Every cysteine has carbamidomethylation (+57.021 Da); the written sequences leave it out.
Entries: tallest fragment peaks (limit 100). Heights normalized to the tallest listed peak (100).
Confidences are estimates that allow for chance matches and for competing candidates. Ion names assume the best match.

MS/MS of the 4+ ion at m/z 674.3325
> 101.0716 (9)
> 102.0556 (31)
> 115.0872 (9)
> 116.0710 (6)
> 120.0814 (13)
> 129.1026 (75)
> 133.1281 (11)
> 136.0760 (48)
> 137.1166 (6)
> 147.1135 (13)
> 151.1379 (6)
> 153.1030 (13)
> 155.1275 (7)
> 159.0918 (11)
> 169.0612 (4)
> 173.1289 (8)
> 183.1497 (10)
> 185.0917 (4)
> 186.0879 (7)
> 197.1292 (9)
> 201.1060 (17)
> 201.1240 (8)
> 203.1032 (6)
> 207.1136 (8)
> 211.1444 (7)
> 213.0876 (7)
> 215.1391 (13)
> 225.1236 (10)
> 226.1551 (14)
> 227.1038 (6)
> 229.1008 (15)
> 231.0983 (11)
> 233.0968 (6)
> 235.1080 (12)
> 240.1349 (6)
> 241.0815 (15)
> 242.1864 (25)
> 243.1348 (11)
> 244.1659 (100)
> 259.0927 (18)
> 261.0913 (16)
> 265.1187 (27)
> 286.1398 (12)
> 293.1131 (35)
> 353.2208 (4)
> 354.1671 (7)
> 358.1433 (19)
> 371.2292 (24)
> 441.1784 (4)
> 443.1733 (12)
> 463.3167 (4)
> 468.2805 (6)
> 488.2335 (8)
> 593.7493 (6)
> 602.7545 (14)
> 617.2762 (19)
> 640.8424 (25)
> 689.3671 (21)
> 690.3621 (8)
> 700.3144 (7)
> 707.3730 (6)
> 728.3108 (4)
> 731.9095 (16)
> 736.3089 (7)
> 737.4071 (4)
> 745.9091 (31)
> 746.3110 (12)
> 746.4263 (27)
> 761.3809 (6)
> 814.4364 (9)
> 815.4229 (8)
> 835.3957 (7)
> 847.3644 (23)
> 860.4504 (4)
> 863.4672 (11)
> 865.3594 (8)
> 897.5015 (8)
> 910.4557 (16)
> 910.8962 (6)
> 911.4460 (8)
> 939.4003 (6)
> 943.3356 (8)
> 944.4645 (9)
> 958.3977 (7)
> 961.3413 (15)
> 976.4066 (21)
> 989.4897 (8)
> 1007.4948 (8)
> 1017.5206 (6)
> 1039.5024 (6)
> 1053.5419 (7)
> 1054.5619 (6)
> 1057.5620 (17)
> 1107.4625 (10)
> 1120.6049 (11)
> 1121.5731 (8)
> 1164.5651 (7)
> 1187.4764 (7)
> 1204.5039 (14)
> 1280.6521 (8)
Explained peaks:
mz,ion
102.0556,imm. E
129.1026,y1-H2O
147.1135,y1
226.1551,y2-H2O
242.1864,b2
244.1659,y2
353.2208,b3-H2O
358.1433,int PME
371.2292,b3
443.1733,int EPSE
468.2805,b4
488.2335,y4
593.7493,y10-H2O^2+
602.7545,y10^2+
617.2762,y5
640.8424,b11^2+
689.3671,b12^2+
728.3108,y6-H2O
745.9091,b13^2+
746.3110,y6
847.3644,y7
958.3977,y8-H2O
976.4066,y8
1107.4625,y9
1187.4764,y10-NH3
1204.5039,y10
Shortlist:
- IKEPIKEPSEEPLPMETEEEDPK [99%]
Elemental formula: C117H188N26O44S | Calculated monoisotopic mass: 2693.2993 Da | Precursor error: +0.6 ppm | Share of listed intensity explained: 42% | Bonds covered: 14 of 22 | Source protein: Transcription elongation regulator 1 (TCERG1, O14776) | Residues: 473-495 | Species: Homo sapiens

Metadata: Species of origin: Homo sapiens. Sample conditions: material: cultured cells; method: SILAC triplex (light, medium, heavy), Q Exactive HCD DDA; mixed cell types: embryonic stem cells, embryonic stem cell-derived MSC, bone marrow-derived MSC; extract: nuclear protein fraction; fraction: 1. Digestion of the proteins employed trypsin. Fragment ions were generated by HCD.